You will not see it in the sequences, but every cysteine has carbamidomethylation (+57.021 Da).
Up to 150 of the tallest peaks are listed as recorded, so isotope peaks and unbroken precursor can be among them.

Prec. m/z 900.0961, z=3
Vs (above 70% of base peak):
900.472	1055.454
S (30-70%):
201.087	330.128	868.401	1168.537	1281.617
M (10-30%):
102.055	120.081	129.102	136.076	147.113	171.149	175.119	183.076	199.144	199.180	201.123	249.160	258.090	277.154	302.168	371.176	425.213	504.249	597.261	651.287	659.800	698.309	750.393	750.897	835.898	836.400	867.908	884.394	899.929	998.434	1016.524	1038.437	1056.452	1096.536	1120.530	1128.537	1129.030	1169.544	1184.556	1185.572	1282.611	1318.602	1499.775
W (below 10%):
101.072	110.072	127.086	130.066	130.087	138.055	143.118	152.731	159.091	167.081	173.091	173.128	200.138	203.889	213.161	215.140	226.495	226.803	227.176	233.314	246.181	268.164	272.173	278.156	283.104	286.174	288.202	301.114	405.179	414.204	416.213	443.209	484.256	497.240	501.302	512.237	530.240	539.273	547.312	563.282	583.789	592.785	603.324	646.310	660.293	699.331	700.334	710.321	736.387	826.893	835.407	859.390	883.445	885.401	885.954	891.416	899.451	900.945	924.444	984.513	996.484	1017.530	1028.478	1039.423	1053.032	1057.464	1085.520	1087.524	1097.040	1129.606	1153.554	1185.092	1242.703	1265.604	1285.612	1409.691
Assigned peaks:
imm. Y 136.076
imm. W 159.091
a_2 171.149
y_1 175.119
b_2 199.144
b_3-H2O 268.164
b_3 286.174
int VSAM[+15.9949] 405.179
y_3 425.213
b_5 504.249
y_5 597.261
b_6 603.324
y_6 698.309
b_7-NH3 700.334
y_7 884.394
y_7 iso1 885.401
y_16(2+) 891.416
y_8 998.434
y_9-NH3 1038.437
y_9 1055.454
y_9 iso1 1056.452
y_9 iso2 1057.464
y_10 1168.537
y_10 iso1 1169.544
y_11 1281.617
y_11 iso1 1282.611
b_13 1318.602
Peptide call: VVSAM[+15.9949]VNSLDDNGVLIGNWTGDYSR [very high]
Modifications: oxidation on M5 | Molecular formula: C115H180N32O41S | Calculated mass: 2697.2704 Da | Bond coverage: 15 of 24 | Measured neutral mass: 2697.266 Da | Order taken from the database: A4-M5, N7-L9, D10-G13, G21-D22, Y23-S24

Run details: Sample from Mus musculus. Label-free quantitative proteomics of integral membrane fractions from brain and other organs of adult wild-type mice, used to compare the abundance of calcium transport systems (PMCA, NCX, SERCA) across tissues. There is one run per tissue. For digestion, trypsin was used.